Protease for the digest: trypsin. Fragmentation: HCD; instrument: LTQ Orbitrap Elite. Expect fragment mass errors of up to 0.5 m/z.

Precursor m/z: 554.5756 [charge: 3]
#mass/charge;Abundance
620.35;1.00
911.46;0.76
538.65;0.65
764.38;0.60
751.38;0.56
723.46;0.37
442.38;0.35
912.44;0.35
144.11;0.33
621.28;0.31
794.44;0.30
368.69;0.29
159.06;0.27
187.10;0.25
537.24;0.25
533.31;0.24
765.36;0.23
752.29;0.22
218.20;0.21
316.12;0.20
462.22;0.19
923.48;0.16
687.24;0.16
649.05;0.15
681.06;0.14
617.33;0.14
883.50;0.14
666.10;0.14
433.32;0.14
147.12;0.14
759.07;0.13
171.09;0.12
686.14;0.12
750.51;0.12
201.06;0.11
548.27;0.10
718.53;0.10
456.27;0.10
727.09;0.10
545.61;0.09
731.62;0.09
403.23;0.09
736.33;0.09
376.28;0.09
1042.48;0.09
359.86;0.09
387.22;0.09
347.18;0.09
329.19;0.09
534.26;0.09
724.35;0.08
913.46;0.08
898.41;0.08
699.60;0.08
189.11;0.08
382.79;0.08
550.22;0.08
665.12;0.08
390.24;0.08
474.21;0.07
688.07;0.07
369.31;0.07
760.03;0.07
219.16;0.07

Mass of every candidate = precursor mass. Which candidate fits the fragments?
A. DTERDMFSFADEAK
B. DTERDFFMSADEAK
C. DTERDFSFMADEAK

B, peptide DTERDFFMSADEAK. Counting the matched b and y ions gives 7 for A, 16 for B and 10 for C.

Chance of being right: 99%
Peaks accounted for: y6 at 620.35, b7 at 911.46, b6 at 764.38, y7 at 751.38, y12 2+ at 723.46, b7 M+1 at 912.44, y6 M+1 at 621.28, y5 at 533.31, b6 M+1 at 765.36, y7 M+1 at 752.29, y2 at 218.20, y4 at 462.22, b5 at 617.33, y1 at 147.12, b7 2+ at 456.27, a6 at 736.33, y7 2+ at 376.28, b8 at 1042.48, y3 at 347.18, y3-H2O or b3-NH3 at 329.19, y5 M+1 at 534.26, y8 at 898.41, a2 at 189.11, b6 2+ at 382.79, a4 at 474.21